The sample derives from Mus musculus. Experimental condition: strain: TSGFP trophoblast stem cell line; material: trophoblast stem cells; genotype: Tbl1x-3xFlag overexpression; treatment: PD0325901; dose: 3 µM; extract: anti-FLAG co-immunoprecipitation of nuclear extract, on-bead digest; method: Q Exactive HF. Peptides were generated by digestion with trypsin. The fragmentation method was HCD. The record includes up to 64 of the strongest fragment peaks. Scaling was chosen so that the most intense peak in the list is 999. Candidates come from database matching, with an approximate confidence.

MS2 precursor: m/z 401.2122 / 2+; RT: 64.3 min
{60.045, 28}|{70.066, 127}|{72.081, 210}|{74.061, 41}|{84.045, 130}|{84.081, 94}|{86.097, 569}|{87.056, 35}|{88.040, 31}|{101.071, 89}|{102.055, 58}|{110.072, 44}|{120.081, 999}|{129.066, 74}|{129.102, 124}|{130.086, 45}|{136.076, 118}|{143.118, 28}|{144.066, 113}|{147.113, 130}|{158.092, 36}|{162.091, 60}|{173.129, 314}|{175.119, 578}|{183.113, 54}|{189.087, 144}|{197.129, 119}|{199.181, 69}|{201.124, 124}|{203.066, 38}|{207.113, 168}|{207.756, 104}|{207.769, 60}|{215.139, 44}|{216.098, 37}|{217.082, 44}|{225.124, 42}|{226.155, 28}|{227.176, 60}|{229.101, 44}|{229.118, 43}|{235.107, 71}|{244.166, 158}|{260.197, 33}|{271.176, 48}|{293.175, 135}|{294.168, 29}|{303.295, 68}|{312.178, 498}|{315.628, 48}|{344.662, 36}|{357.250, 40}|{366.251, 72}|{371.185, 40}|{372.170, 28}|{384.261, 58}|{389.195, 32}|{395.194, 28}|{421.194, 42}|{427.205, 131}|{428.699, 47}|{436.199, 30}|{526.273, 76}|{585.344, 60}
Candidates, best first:
  DTPMLPK, good, 85%
Mods: none | Theoretical neutral mass: 800.4102 Da | Error: -0.5 ppm | Share of listed intensity explained: 25% | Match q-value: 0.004 | From protein: Transcriptional regulator ATRX (Atrx, Q61687) | Position in protein: 2210-2216 | Organism: Mus musculus | Residues whose order the peaks leave open: D1-T2, P3-M4
Ion assignments: imm P 70.066, imm T 74.061, imm K-NH3 84.081, imm L/I 86.097, a1 88.040, y1-H2O 129.102, y1-NH3 130.086, y1 147.113, a2 189.087, b2 217.082, y2-H2O 226.155, y2 244.166, y5++ 293.175, y3 357.250, y5 585.344